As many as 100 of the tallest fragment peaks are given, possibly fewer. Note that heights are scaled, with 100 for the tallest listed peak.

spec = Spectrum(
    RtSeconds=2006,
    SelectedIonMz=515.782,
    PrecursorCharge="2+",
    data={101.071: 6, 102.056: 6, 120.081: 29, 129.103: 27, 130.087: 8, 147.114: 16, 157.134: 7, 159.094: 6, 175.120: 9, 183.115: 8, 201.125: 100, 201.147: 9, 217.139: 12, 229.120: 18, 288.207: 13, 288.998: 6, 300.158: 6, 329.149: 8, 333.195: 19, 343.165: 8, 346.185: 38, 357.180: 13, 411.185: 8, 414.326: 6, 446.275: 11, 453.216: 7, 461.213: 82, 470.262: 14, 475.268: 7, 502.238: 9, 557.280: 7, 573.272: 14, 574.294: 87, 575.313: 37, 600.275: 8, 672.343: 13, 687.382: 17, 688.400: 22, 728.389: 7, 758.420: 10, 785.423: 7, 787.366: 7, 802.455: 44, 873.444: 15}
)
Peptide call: DLNIELWK (0.99)
Modified residues: none
Calculated mass: 1029.5495 Da
Matched intensity: 44%
Cleavages seen: 6 of 7
Species: Acididesulfobacillus acetoxydans
Measured neutral mass: 1029.549 Da
Stretches of unproven order: D1-L2
Labelled peaks:
mz,ion
102.056,immonium E
129.103,y1-H2O
130.087,y1-NH3
147.114,y1
159.094,immonium W
201.125,a2
229.120,b2
333.195,y2
343.165,b3
357.180,internal-NIE
446.275,y3
470.262,internal-LNIE
575.313,y4
688.400,y5
785.423,y6-NH3
802.455,y6
Further peaks fit a co-eluting peptide: MLQEAVDALIDNGR [z=3] - y1 175.120, y3 346.185, y4 461.213, b4 502.238, b5 573.272, y5 574.294, b6 672.343, y6 687.382, y7 758.420, b7 787.366, y8 873.444

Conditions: The sample was sourced from Acididesulfobacillus acetoxydans. Sample conditions: strain: DSM 29876; material: cells; medium: anoxic basal medium with glycerol and yeast extract; time: mid-exponential phase; treatment: nitrate as electron acceptor (20 mM nitrate). Proteins were proteolysed with trypsin. Run on Orbitrap Exploris 480, fragmented with HCD.